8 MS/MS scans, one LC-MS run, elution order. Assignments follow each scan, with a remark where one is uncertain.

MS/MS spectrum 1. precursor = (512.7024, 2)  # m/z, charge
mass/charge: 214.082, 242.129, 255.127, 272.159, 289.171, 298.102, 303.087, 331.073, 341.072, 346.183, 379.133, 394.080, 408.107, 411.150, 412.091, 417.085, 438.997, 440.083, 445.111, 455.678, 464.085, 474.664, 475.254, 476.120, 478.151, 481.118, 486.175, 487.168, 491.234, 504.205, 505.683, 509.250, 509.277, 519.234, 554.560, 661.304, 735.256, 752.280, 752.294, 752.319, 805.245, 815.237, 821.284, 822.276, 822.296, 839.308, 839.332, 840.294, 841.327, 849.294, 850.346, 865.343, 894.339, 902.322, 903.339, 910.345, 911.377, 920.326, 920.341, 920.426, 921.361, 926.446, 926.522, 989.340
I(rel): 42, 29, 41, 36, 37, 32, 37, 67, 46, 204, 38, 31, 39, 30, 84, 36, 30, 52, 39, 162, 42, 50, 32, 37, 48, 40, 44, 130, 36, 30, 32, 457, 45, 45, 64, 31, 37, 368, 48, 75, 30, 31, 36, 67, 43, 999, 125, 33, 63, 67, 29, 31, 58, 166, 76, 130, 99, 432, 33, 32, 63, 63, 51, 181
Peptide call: NASY[Phospho]YGNR [0.90]
Mods: phosphorylation on Y4
Elemental formula: C40H58N13O17P
Explained intensity: 44%
Protein's organism: Homo sapiens
Precursor neutral mass: 1023.390 Da
Peak labels: y3 (346.18), y4 (509.25), y4++ (255.13), y5 (752.28), y6 (839.31), y7 (910.35), y7++ (455.68), y4-H2O (491.23), y5-NH3 (735.26), y6-NH3 (822.28), y6-H2O++ (411.15)

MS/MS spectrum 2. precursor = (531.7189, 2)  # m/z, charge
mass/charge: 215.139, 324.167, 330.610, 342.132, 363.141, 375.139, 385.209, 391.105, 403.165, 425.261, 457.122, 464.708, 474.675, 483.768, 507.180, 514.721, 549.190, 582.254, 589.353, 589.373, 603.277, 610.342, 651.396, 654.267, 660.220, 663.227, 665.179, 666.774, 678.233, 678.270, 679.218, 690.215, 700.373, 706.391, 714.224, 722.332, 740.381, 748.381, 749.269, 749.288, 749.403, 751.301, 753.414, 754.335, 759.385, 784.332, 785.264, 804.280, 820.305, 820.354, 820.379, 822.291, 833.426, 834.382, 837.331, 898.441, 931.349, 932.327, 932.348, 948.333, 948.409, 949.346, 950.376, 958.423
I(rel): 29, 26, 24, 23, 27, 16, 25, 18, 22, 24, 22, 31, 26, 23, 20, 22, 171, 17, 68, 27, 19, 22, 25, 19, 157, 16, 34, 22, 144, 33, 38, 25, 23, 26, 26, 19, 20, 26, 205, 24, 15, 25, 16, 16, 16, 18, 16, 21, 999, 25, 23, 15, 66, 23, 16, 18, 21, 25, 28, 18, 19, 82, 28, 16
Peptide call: LEAAEMY[Phospho]R [0.99]
Mods: phosphorylation on Y7
Elemental formula: C42H68N11O17PS
Explained intensity: 60%
Protein's organism: Homo sapiens
Precursor neutral mass: 1061.423 Da
Peak labels: y3 (549.19), y4 (678.23), y5 (749.27), y5++ (375.14), y6 (820.31), y7 (949.35), b4 (385.21), y4-H2O (660.22), y7-NH3 (932.33), a2 (215.14), int(AAEM) (403.17)

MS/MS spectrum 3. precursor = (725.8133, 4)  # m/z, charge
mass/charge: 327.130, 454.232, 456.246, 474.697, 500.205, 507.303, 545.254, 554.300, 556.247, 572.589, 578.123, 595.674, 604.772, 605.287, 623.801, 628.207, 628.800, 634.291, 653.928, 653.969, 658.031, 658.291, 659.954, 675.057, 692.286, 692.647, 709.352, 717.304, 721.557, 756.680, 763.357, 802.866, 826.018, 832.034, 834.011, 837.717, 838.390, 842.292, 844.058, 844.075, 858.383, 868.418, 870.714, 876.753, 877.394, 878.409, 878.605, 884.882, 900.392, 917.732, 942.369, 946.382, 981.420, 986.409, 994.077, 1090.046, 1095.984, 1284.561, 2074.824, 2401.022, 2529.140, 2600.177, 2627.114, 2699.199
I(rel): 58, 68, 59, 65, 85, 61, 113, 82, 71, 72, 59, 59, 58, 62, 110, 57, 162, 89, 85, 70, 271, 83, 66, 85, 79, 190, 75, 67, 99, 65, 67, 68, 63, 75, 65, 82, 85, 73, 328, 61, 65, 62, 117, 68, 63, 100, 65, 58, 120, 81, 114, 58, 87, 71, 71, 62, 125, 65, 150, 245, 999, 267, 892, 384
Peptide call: DSAPELNVS[Phospho]SSETEEDKEEAKPDGEK [0.25]; or DSAPELNVSS[Phospho]SETEEDKEEAKPDGEK [0.20]; or DSAPELNVSSS[Phospho]ETEEDKEEAKPDGEK [0.10]
Precursor neutral mass: 2899.224 Da
Peak labels (first sequence): y5 (545.25), y14++ (802.87), y18 (2074.82), y18+++ (692.29), y21 (2401.02), y23 (2627.11), y15-H2O++ (858.38), y23-H3PO4 (2529.14), y24-H3PO4 (2600.18), precursor-NH3++++ (721.56), int(ELNV) (456.25)

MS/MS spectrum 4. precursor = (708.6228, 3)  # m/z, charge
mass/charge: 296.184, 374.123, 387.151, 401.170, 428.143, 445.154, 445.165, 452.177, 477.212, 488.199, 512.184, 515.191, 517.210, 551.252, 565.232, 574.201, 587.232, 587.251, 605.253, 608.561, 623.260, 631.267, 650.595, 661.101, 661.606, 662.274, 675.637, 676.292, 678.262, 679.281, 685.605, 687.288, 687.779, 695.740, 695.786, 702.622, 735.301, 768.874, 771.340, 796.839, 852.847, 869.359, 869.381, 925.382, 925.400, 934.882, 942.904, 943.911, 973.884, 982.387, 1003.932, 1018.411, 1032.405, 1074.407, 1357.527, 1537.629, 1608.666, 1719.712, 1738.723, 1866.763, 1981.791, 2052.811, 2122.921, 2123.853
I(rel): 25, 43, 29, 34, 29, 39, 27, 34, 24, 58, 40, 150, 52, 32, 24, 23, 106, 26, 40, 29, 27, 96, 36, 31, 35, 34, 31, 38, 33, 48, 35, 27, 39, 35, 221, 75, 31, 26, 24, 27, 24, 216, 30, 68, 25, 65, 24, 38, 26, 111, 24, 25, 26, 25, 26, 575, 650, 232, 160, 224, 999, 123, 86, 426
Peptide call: AADEEAFEDNSEEY[Phospho]IRR [0.98]
Mods: phosphorylation on Y14
Elemental formula: C85H127N24O38P
Explained intensity: 69%
Protein's organism: Homo sapiens
Precursor neutral mass: 2122.847 Da
Peak labels: y9++ (631.27), y10++ (695.79), y11 (1537.63), y12 (1608.67), y13++ (869.36), y14 (1866.76), y15 (1981.79), y16 (2052.81), b4 (387.15), b6 (587.23), y8-NH3++ (565.23), y13-H2O (1719.71), y15-H2O++ (982.39), y16-NH3++ (1018.41), b10-H2O (1074.41), precursor-H2O+++ (702.62), precursor (2123.85), int(ADEE) (445.15)

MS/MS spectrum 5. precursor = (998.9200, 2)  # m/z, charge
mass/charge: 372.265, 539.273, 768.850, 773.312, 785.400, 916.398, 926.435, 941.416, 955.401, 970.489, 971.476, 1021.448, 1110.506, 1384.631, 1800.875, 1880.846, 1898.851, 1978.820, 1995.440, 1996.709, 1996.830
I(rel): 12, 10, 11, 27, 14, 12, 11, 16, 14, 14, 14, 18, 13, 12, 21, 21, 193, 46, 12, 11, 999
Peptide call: GNIETTS[Phospho]EDGQVFS[Phospho]PKK [0.50]; or GNIETT[Phospho]SEDGQVFS[Phospho]PKK [0.25]; or GNIET[Phospho]TSEDGQVFS[Phospho]PKK [0.15]
Protein's organism: Homo sapiens
Precursor neutral mass: 1995.825 Da
Peak labels (first sequence): y3 (372.27), y6 (785.40), y8 (970.49), y12-H3PO4 (1384.63), precursor (1996.83)

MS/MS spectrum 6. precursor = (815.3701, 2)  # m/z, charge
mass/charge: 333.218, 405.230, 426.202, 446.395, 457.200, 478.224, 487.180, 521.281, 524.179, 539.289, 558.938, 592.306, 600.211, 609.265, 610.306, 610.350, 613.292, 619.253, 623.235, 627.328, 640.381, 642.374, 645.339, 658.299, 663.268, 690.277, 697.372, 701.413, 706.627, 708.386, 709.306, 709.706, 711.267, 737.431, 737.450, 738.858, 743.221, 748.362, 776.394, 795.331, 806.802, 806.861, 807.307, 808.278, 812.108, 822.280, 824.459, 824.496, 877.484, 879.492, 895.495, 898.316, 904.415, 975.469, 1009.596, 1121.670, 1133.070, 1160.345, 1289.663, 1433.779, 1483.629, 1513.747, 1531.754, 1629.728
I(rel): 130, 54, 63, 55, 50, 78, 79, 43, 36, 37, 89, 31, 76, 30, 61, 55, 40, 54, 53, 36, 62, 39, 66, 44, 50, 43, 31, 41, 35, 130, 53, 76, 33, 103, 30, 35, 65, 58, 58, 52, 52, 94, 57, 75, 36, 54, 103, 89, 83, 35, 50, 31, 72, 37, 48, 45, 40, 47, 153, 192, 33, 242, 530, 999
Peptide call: S[Phospho]SSS[Phospho]LLASPGHISVK [0.30]; or S[Phospho]S[Phospho]SSLLASPGHISVK [0.25]; or S[Phospho]SS[Phospho]SLLASPGHISVK [0.20]; or SS[Phospho]SS[Phospho]LLASPGHISVK [0.05]
Precursor neutral mass: 1628.726 Da
Peak labels (first sequence): y3 (333.22), y6 (640.38), y7 (737.43), y8 (824.46), y9 (895.50), y11 (1121.67), b14 (1483.63), y9-H2O (877.48), b5-H3PO4 (524.18), b8-H3PO4 (795.33), precursor-NH3++ (806.86), precursor (1629.73)

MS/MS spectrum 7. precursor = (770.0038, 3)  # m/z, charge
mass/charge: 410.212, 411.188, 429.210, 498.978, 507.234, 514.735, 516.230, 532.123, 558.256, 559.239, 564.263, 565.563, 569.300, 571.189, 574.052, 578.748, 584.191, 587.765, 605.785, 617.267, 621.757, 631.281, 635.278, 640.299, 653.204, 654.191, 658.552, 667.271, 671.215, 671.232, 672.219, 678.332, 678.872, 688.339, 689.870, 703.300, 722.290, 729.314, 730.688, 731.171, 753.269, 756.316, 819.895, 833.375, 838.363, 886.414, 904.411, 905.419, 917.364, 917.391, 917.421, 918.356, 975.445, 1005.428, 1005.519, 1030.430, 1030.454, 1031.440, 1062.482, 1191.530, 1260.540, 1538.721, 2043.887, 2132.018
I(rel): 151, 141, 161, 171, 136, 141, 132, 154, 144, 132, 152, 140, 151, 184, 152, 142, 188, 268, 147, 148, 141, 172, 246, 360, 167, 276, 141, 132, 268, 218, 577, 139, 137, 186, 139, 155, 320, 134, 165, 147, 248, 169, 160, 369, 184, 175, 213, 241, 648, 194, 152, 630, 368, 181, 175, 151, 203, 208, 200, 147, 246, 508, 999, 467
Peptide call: YTPSGQAGAAASESLFVSNHAY[Phospho] [0.85]; or YTPSGQAGAAASESLFVS[Phospho]NHAY [0.15]
Mods: phosphorylation on Y22
Elemental formula: C98H143N26O37P
Explained intensity: 41%
Protein's organism: Homo sapiens
Precursor neutral mass: 2306.990 Da
Peak labels (first sequence): y4 (584.19), y5 (671.22), y7 (917.36), y8 (1030.43), y9++ (559.24), y11++ (667.27), y20 (2043.89), b9 (833.38), b10 (904.41), b11 (975.45), b12 (1062.48), b13 (1191.53), b16 (1538.72), y5-H2O (653.20), y5-NH3 (654.19), y6-NH3 (753.27), y13-H2O++ (729.31), b6-NH3 (617.27), b10-H2O (886.41), b14-H2O (1260.54), b10 M+1 (905.42)

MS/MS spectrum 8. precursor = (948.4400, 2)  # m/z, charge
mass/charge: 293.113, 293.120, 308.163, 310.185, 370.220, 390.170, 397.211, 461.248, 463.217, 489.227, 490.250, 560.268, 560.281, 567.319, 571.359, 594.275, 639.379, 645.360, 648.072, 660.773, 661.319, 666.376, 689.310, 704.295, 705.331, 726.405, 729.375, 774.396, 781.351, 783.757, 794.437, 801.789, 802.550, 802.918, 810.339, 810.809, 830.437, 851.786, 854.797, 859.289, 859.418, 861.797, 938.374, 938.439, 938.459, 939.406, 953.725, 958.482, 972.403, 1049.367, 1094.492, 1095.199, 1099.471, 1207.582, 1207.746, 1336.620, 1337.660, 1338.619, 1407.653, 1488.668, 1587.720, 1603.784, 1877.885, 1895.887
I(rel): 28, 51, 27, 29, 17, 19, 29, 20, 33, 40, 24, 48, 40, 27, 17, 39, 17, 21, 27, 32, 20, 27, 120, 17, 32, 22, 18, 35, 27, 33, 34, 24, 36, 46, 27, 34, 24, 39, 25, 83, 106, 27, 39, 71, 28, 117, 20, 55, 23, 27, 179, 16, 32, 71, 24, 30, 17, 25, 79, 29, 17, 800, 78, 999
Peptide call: YEPVAEIGVGAY[Phospho]GTVYK [0.85]; or YEPVAEIGVGAYGTVY[Phospho]K [0.10]
Mods: phosphorylation on Y12
Elemental formula: C85H127N18O29P
Explained intensity: 63%
Protein's organism: Homo sapiens
Precursor neutral mass: 1894.865 Da
Peak labels (first sequence): y5 (567.32), y6 (810.34), y10 (1094.49), y11 (1207.58), y12 (1336.62), y13 (1407.65), y15 (1603.78), b2 (293.11), b3 (390.17), b4 (489.23), b5 (560.27), b6 (689.31), b8 (859.42), b9 (958.48), a6 (661.32), precursor (1895.89), int(EPVA) (397.21)

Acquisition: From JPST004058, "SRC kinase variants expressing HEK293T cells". Organism(s): Homo sapiens. Sample conditions: strain: HEK293T; material: cell lysate; extract: TiO2 phosphopeptide enrichment. The proteins had been digested by trypsin.